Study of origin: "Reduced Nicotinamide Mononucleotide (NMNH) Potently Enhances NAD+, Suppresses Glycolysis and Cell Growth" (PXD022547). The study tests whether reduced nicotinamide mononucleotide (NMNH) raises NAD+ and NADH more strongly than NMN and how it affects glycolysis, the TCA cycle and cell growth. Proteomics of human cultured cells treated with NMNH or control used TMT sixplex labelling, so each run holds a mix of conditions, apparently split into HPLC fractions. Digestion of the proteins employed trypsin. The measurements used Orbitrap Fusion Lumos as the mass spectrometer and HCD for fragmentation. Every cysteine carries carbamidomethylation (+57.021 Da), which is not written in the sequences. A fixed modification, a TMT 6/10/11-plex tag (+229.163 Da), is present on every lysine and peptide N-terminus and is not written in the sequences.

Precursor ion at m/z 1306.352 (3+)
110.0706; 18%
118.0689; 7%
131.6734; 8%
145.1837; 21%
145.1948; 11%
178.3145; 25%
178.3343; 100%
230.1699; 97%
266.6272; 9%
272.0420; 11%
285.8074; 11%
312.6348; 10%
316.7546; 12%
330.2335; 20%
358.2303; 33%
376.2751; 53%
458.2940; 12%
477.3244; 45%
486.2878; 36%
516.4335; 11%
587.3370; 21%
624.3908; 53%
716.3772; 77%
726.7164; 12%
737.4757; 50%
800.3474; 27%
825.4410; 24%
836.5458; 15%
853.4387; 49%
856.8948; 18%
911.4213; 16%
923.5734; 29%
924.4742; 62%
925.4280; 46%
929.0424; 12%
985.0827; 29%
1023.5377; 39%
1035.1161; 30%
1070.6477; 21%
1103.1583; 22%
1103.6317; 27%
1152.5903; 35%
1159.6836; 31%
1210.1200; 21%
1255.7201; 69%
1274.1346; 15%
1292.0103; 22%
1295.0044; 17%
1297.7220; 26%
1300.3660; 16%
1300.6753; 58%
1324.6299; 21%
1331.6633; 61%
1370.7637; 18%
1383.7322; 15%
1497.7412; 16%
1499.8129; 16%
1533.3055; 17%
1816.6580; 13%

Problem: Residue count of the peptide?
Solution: It contains 28 residues.

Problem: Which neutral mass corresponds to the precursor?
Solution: 3916.034 Da = 3 × (m/z − 1.00728).

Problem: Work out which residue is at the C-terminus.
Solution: Lysine, i.e. K.

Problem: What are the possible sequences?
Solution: QQTQ[+0.9840]HAVEGDCDIHVLKQDGQFSVLFTK (99%)

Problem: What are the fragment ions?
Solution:
- immonium H, 110.0706
- cleaved tag, 230.1699
- a1+, 330.2335
- b1+, 358.2303
- y1+, 376.2751
- a2+, 458.2940
- y2+, 477.3244
- b2+, 486.2878
- b3+, 587.3370
- y3+, 624.3908
- b4+, 716.3772
- y4+, 737.4757
- b12++, 800.3474
- a5+, 825.4410
- y5+, 836.5458
- b5+, 853.4387
- b13++, 856.8948
- y6+, 923.5734
- b6+, 924.4742
- b14++, 925.4280
- y13++, 985.0827
- b7+, 1023.5377
- y7+, 1070.6477
- y15++, 1103.1583
- b8+, 1152.5903
- y16++, 1159.6836
- b17++, 1210.1200
- y9+, 1255.7201
- b18++, 1274.1346
- parent-H2O+++, 1300.3660
- parent-NH3+++, 1300.6753
- b10+, 1324.6299
- b19++, 1331.6633
- y10+, 1370.7637
- b22++, 1497.7412